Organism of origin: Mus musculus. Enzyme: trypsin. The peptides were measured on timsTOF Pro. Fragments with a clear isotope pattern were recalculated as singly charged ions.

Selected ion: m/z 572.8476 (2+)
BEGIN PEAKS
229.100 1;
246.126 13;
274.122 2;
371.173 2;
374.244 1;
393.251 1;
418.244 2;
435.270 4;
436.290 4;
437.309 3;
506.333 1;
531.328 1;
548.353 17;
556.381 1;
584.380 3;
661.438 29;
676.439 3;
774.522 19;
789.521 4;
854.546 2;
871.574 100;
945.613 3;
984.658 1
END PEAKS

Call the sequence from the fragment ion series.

For the precursor at m/z 572.8476 in charge state 2+, the neutral mass is 1143.681 Da.

y-ion series, C-terminus onward, starting at 19.018 (water plus a proton):
y ion 435.270: +416.252 = a gap of unknown composition
y ion 548.353: +113.083 = L/I
y ion 661.438: +113.085 = L/I
y ion 774.522: +113.084 = L/I
y ion 871.574: +97.052 = P
y ion 984.658: +113.084 = L/I
Intact peptide (MH+) less the final y ion: 160.03 = C(+57.02)

b ladder from the N-terminus, baseline proton = 1.007:
b2 274.122: +273.115 = a gap that may be C(+57.02) + L/I, or S + W (this step gives no order)
b3 371.173: +97.051 = P

Putting the steps together: C(cam)LPLLL[416.252]. This is not a full sequence. L is written for L/I.

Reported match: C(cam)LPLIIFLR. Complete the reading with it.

The gap of 416.252 is FLR, calculated 416.254.
The peptide's calculated mass is 1143.684 Da.

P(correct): 99%
Labelled peaks: 435.270 [y(3)], 548.353 [y(4)], 661.438 [y(5)], 774.522 [y(6)], 871.574 [y(7)], 436.290 [y(7)++], 984.658 [y(8)], 274.122 [b(2)], 371.173 [b(3)], 418.244 [y(3)-NH3], 531.328 [y(4)-NH3], 854.546 [y(7)-NH3], 246.126 [a(2)], 374.244 [internal IIF], 437.309 [internal LPLI], 584.380 [internal PLIIF]